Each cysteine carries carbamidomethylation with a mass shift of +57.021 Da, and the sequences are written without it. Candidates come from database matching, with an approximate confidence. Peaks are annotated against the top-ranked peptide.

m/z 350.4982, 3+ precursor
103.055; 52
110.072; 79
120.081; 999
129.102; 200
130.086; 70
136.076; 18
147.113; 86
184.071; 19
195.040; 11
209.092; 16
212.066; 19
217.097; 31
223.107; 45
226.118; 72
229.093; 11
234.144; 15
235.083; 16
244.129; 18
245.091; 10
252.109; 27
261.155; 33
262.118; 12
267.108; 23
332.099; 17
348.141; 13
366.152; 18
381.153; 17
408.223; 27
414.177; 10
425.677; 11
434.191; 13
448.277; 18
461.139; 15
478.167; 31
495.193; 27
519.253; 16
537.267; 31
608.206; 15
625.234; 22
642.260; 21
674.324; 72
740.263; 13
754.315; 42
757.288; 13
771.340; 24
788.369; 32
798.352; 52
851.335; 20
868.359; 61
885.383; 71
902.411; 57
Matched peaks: 147.113 [y1]; 261.155 [y2]; 408.223 [y3]; 537.267 [y4]; 674.324 [y5]; 788.369 [y6]; 902.411 [y7]; 262.118 [b2]; 642.260 [b5]; 129.102 [y1-18]; 130.086 [y1-17]; 244.129 [y2-17]; 519.253 [y4-18]; 771.340 [y6-17]; 885.383 [y7-17]; 245.091 [b2-17]; 625.234 [b5-17]; 229.093 [int NN]; 252.109 [int NH]; 267.108 [int HE]; 366.152 [int NNH]; 381.153 [int NHE]; 414.177 [int HEF]; 495.193 [int NNHE]; 110.072 [Imm-H]; 120.081 [Imm-F]
Likeliest peptide: FNNHEFNK (firm, 99%)
Chemical formula: C47H64N14O14
Calculated monoisotopic mass: 1048.4726 Da
Precursor mass error: +0.1 ppm
Matched intensity: 76%
Bonds covered: 7 of 7
Source protein: Apolipoprotein Bb, tandem duplicate 1 isoform X1 (apobb.1, A0A8M2B7H0)
Organism: Danio rerio
Measured neutral mass: 1048.473 Da
Order taken from the database: none

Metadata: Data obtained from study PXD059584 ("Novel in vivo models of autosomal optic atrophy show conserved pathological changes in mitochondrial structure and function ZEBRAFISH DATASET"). This one is from Danio rerio. Enzyme: trypsin. The instrument used was Q Exactive. Processing: isotope clusters collapsed and converted to charge 1; other peaks left as measured.